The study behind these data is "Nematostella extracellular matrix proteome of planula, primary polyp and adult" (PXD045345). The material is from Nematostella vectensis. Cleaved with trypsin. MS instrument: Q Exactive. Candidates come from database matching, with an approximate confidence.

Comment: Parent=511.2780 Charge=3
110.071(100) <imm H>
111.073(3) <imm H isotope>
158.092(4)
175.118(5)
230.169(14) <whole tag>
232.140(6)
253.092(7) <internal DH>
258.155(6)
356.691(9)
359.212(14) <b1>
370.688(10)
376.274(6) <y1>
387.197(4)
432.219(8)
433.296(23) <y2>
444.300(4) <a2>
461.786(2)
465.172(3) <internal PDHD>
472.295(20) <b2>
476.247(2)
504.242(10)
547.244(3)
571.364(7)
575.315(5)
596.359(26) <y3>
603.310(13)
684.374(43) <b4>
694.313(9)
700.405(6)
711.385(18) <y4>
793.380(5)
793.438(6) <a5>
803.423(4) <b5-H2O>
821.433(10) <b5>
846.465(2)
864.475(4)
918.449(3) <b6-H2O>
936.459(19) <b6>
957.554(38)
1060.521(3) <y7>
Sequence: (tmt)-EIPDHDYGK(tmt)
Match probability: 99%
Other possibilities: n/a
Error: +2.5 ppm | Matched intensity: 67% | Bond coverage: 7 of 8 | From protein: AAA+ ATPase domain-containing protein (NEMVEDRAFT_v1g175144, A7SWW2) | Position in protein: 1459-1467 | Protein's organism: Nematostella vectensis | Observed mass: 1530.812 Da | Order taken from the database: P3-D4